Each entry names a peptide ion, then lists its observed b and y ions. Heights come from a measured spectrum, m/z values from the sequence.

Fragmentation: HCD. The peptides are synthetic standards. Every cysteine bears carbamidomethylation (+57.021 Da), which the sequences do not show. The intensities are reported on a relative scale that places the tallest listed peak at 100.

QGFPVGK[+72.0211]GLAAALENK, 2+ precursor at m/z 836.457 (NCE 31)
147.113 = 50 y1
186.087 = 54 b2
261.156 = 52 y2
333.156 = 100 b3
390.198 = 17 y3
415.243 = 11 y8++
422.222 = 1 b8++
430.208 = 14 b4
503.282 = 47 y4
572.322 = 7 y11++
574.320 = 37 y5
585.319 = 5 b12++
586.298 = 13 b6
645.357 = 34 y6
670.383 = 55 y13++
706.383 = 1 b14++
716.394 = 26 y7
743.917 = 12 y14++
786.414 = 1 b7
829.478 = 6 y8
843.436 = 3 b8
886.499 = 53 y9
1027.557 = 3 b10
1086.615 = 1 y10
1143.637 = 11 y11
1242.705 = 2 y12

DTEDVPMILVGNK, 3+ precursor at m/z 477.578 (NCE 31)
131.081 = 4 y2++
147.113 = 28 y1
209.126 = 6 y4++
217.082 = 35 b2
261.156 = 23 y2
265.668 = 5 y5++
318.177 = 89 y3
346.124 = 13 b3
417.246 = 100 y4
436.257 = 19 y8++
461.151 = 55 b4
530.330 = 100 y5
560.220 = 53 b5
607.826 = 1 y11++
643.414 = 52 y6
657.273 = 26 b6
774.454 = 19 y7
788.313 = 9 b7
871.507 = 25 y8
901.397 = 8 b8
970.575 = 1 y9
1014.481 = 1 b9

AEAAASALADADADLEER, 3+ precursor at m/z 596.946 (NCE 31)
175.119 = 81 y1
201.087 = 81 b2
272.124 = 80 b3
273.648 = 1 y4++
304.162 = 54 y2
331.161 = 10 y5++
343.161 = 52 b4
366.680 = 2 y6++
414.198 = 23 b5
424.193 = 2 y7++
433.204 = 42 y3
459.712 = 3 y8++
501.230 = 12 b6
517.225 = 1 y9++
546.288 = 76 y4
572.267 = 53 b7
609.286 = 6 y11++
661.315 = 79 y5
685.352 = 27 b8
732.352 = 100 y6
756.389 = 12 b9
759.358 = 24 y15++
794.876 = 6 y16++
847.379 = 93 y7
918.416 = 55 y8
1033.443 = 62 y9
1057.480 = 2 b12
1104.480 = 34 y10
1217.564 = 5 y11
1288.602 = 2 y12

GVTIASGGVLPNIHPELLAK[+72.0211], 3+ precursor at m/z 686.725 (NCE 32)
110.071 = 47 y1++
157.097 = 65 b2
258.145 = 82 b3
290.171 = 4 y2
371.229 = 9 b4
440.250 = 13 y7++
442.266 = 13 b5
496.792 = 4 y8++
529.298 = 3 b6
553.814 = 7 y9++
602.340 = 100 y10++
658.870 = 20 b14++
658.882 = 20 y11++
707.396 = 4 b15++
736.927 = 16 y13++
742.435 = 53 y6
765.438 = 31 y14++
808.954 = 23 y15++
844.473 = 28 y16++
879.493 = 29 y7
1203.673 = 70 y10
1316.732 = 15 b14
1316.757 = 15 y11
1415.826 = 4 y12

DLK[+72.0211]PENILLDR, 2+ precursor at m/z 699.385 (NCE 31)
175.119 = 23 y1
229.118 = 10 b2
290.146 = 3 y2
315.203 = 1 y5++
403.230 = 3 y3
429.234 = 39 b3
485.272 = 7 y8++
516.314 = 6 y4
526.287 = 1 b4
585.330 = 15 y9++
629.398 = 3 y5
743.441 = 8 y6
769.373 = 2 b6
872.484 = 3 y7
882.457 = 1 b7
969.536 = 100 y8
1169.652 = 5 y9
1223.652 = 1 b10

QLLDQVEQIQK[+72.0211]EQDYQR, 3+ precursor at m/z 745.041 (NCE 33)
175.119 = 39 y1
242.150 = 22 b2
303.178 = 19 y2
355.234 = 10 b3
466.241 = 51 y3
470.261 = 18 b4
519.746 = 4 y7++
581.268 = 21 y4
583.775 = 3 y8++
598.320 = 26 b5
697.388 = 25 b6
698.378 = 10 b11++
709.326 = 58 y5
826.430 = 17 b7
838.369 = 91 y6
939.945 = 6 y14++
954.489 = 21 b8
1038.485 = 100 y7
1067.573 = 10 b9
1166.544 = 62 y8
1279.628 = 18 y9
1407.686 = 4 y10

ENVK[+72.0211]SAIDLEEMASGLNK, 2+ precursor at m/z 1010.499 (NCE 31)
147.113 = 14 y1
244.093 = 94 b2
261.156 = 32 y2
343.161 = 62 b3
374.240 = 10 y3
431.261 = 39 y4
518.293 = 52 y5
543.277 = 30 b4
546.274 = 2 y10++
589.330 = 39 y6
630.309 = 18 b5
701.346 = 22 b6
720.371 = 32 y7
751.856 = 1 b13++
795.372 = 2 b14++
814.430 = 8 b7
839.422 = 8 y15++
849.413 = 29 y8
880.425 = 3 b16++
888.956 = 2 y16++
978.456 = 31 y9
1042.542 = 4 b9
1091.540 = 33 y10
1206.567 = 81 y11
1300.627 = 2 b11
1319.651 = 61 y12
1390.688 = 38 y13
1431.667 = 1 b12
1477.720 = 100 y14
1502.704 = 1 b13
1677.836 = 22 y15
1776.905 = 2 y16
1890.948 = 1 y17